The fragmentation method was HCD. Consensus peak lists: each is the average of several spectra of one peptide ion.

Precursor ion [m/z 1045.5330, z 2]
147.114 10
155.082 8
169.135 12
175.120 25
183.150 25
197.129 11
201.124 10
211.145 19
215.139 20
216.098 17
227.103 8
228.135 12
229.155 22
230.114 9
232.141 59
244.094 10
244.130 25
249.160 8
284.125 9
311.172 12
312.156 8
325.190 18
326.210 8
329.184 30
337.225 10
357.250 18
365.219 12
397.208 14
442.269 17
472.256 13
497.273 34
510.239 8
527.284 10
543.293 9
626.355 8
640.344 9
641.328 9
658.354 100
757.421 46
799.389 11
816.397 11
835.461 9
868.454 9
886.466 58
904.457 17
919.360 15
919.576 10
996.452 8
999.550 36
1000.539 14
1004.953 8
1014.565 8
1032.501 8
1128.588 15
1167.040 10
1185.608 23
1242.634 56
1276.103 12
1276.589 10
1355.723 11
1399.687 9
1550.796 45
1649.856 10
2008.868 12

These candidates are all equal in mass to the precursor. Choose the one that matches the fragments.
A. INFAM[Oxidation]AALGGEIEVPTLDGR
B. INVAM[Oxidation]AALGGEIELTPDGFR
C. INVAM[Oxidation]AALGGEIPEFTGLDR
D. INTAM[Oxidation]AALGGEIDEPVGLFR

A, peptide INFAM[Oxidation]AALGGEIEVPTLDGR. The counts of b and y ions that match are 11 for A, 2 for B, 2 for C and 3 for D.

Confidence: 99%
Assigned peaks: 175.120 -> y1, 232.141 -> y2, 658.354 -> y6, 757.421 -> y7, 886.466 -> y8, 999.550 -> y9, 1128.588 -> y10, 1185.608 -> y11, 1242.634 -> y12, 1355.723 -> y13, 228.135 -> b2, 543.293 -> y5-H2O, 640.344 -> y6-H2O, 641.328 -> y6-NH3, 868.454 -> y8-H2O, 169.135 -> int. VP-CO, 197.129 -> int. VP, 215.139 -> int. TL, 244.094 -> int. GGE, 1000.539 -> y9 iso1